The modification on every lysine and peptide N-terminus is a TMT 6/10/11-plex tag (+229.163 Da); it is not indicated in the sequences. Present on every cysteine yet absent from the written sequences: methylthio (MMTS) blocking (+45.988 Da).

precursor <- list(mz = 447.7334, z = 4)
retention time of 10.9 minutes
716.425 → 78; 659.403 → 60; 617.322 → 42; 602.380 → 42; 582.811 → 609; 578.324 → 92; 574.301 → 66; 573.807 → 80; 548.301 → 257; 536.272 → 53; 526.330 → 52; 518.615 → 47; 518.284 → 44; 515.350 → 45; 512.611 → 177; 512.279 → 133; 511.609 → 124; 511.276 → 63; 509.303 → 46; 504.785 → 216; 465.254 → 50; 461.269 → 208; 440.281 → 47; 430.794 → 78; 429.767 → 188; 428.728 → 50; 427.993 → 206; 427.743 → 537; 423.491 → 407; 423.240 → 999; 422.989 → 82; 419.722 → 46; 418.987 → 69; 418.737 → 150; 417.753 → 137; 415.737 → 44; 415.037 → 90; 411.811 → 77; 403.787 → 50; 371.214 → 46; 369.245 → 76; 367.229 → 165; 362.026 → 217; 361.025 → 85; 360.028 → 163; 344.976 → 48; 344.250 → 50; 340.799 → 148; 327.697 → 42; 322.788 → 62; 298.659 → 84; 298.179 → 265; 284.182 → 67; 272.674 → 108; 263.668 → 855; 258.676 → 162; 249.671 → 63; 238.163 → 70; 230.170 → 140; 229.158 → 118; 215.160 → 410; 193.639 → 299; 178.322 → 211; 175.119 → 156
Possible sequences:
1. RASCSSSTGGSKR | 90%
Molecular formula: C64[13C]8H128N22[15N]2O24S2
Theoretical neutral mass: 1786.9184 Da
Intensity explained: 30%
Backbone bonds with an ion: 9 of 12
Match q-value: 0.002
From protein: Glycogen [starch] synthase, muscle (Gys1, Q9Z1E4)
Species: Mus musculus
Residues the ladder does not order: G9-K12
Ion assignments:
175.119: y1
367.229: y5++
417.753: y6++
461.269: y7++
504.785: y8++
548.301: y9++
193.639: b1++
229.158: b2++
272.674: b3++
515.350: y2-NH3
602.380: y3-NH3
659.403: y4-NH3
716.425: y5-NH3
440.281: b2-NH3
526.330: b3-H2O
263.668: b3-H2O++
230.170: tag ion

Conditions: The sample comes from Mus musculus. Sample conditions: strain: C57BL/6J; material: quadriceps muscle; extract: TiO2 phosphopeptide enrichment (acetyl-lysine flow-through); sex: male; mixed groups: young, aged, aged + Corylin, pooled reference. Digested with trypsin. Data acquired on Orbitrap Fusion Lumos.